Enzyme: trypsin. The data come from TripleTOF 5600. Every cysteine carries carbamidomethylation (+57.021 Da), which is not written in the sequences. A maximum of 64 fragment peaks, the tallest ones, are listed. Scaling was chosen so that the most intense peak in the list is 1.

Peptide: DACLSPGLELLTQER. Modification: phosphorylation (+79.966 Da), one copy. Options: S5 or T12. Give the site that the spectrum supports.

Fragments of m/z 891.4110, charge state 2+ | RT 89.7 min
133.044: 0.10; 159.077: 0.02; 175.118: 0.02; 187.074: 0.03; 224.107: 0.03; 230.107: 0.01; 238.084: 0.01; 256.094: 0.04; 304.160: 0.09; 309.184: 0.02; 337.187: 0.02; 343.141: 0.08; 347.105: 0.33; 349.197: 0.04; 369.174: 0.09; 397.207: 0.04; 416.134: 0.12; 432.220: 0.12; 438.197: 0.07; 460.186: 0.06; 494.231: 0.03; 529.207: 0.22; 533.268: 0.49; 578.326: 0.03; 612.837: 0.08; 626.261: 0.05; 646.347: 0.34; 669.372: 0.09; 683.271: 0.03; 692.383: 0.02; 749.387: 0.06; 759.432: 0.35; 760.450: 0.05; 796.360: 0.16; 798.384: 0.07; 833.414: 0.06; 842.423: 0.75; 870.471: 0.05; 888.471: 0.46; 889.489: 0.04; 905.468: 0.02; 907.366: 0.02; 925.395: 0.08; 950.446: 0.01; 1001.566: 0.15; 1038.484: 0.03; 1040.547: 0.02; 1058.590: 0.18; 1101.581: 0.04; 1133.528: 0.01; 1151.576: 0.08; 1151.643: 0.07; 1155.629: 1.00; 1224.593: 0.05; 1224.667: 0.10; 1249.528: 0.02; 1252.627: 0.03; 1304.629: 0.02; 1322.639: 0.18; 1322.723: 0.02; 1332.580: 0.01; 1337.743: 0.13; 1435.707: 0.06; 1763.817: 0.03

So it is S5: DACLS[+79.9663]PGLELLTQER. Ion evidence (y4 at 533.268, y7 at 888.471 and y10 at 1155.629) fits S5, not T12.

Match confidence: 99%
Identified fragments:
133.044,imm(C(cam))
159.077,a2
175.118,y1
187.074,b2
304.160,y2
347.105,b3
397.207,internal PGLE
432.220,y3
460.186,b4
529.207,b5-H3PO4
533.268,y4
578.326,y10^2
612.837,y11-H3PO4^2
626.261,b6-H3PO4
646.347,y5
669.372,y12-H3PO4^2
683.271,b7-H3PO4
749.387,y13-H3PO4^2
759.432,y6
796.360,b8-H3PO4
798.384,y13^2
842.423,prec-H3PO4^2
870.471,y7-H2O
888.471,y7
925.395,b9-H3PO4
1001.566,y8
1038.484,b10-H3PO4
1058.590,y9
1151.576,b11-H3PO4
1155.629,y10
1224.667,y11-H3PO4
1252.627,b12-H3PO4
1304.629,y11-H2O
1322.639,y11
1332.580,b12-H2O
1337.743,y12-H3PO4
1435.707,y12